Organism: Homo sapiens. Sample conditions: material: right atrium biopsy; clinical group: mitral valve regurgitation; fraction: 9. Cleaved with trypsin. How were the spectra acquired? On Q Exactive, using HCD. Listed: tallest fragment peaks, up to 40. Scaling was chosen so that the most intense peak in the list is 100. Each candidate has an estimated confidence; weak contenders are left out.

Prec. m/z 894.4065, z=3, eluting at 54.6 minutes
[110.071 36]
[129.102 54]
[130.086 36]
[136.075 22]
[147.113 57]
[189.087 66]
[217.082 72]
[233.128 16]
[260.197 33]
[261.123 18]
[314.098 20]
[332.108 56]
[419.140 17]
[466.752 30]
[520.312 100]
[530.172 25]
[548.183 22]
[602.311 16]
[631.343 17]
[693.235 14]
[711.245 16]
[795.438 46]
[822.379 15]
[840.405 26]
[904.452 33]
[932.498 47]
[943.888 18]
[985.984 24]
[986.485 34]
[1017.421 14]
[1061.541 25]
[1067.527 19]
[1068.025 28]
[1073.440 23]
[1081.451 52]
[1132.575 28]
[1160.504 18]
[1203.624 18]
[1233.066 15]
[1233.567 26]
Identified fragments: 110.071: imm H, 129.102: y1-H2O, 130.086: y1-NH3, 136.075: imm Y, 147.113: y1, 189.087: a2, 217.082: b2, 233.128: int(PY-CO), 260.197: y2, 261.123: int(PY), 314.098: b3-H2O, 332.108: b3, 419.140: b4, 466.752: y7++, 520.312: y4, 530.172: b5-H2O, 548.183: b5, 602.311: y10++, 631.343: y5-NH3, 693.235: b6-H2O, 711.245: b6, 795.438: y6, 822.379: y20+++, 840.405: y14++, 904.452: y15++, 932.498: y7, 943.888: b16++, 985.984: y16++, 986.485: y16++ M+1, 1017.421: b17++, 1061.541: y8, 1073.440: b9, 1081.451: b18++, 1132.575: y9, 1203.624: y10, 1233.066: y20++, 1233.567: y20++ M+1
Match: SEDSEYYKAFEEAAEHFQPYIK (99%)
Elemental formula: C123H169N27O41
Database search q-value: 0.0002
Protein's organism: Homo sapiens
Residues the ladder does not order: S1-E2, F10-E12, P19-Y20